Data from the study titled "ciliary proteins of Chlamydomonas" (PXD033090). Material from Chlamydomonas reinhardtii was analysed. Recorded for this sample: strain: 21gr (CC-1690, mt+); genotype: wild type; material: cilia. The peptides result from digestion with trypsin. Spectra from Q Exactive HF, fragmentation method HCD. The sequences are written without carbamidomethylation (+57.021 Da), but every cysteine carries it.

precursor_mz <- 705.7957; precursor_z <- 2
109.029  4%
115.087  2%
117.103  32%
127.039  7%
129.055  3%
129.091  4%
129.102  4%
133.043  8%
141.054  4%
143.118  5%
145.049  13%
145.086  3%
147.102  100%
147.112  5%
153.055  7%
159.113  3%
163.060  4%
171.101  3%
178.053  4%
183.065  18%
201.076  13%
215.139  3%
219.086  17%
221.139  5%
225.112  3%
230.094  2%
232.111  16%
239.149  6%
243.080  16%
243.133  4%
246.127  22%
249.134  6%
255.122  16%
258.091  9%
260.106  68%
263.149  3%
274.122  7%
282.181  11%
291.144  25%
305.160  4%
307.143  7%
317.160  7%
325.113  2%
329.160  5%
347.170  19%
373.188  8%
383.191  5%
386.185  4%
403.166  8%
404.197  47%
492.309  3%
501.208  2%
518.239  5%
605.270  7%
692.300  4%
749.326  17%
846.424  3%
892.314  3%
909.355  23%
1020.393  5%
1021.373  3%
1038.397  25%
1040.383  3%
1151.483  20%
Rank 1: VCIECGSSNPCK
Reliability: 0.99
PTMs: only the fixed ones
Error: +2.2 ppm
Matched intensity: 39%
Cleavages seen: 10 of 11
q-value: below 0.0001
Source protein: Uncharacterized protein (CHLRE_13g575701v5, A8HT55)
Position in protein: 2-13
Organism: Chlamydomonas reinhardtii
Precursor neutral mass: 1409.577 Da
Residues whose order the peaks leave open: V1-C2
Fragment matches: b2 (260.106), y3 (404.197), y9 (1038.397), y8 (909.355), y10 (1151.483), y7 (749.326), a2 (232.111), int CIE (403.166), immonium C(cam) (133.043), b3 (373.188), y2 (307.143), y5 (605.270), y9-H2O (1020.393), y4 (518.239), y1 (147.112), y1-H2O (129.102), y6 (692.300), y3-H2O (386.185), y9-NH3 (1021.373), y4-NH3 (501.208)